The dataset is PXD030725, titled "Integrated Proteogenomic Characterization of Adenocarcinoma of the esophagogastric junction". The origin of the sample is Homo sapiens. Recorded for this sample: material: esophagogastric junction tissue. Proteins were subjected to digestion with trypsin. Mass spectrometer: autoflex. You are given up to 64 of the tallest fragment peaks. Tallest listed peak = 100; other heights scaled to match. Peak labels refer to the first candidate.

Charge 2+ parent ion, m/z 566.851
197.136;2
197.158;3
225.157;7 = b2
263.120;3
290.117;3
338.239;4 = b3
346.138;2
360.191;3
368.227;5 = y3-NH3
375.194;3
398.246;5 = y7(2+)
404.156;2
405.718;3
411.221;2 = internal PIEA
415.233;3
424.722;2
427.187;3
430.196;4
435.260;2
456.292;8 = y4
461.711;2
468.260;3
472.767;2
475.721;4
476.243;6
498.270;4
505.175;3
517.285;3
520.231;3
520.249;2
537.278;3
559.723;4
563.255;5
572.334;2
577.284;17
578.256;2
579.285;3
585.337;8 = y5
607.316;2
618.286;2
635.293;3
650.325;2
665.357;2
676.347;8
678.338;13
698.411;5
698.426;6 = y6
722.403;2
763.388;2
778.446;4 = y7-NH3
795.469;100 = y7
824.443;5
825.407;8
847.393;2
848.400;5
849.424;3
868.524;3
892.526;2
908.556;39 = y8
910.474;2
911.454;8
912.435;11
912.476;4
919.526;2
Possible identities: {"[+26.0157]-VVLPIEAPIR": "more likely than not, 80%", "anything else": "less likely, 20%"}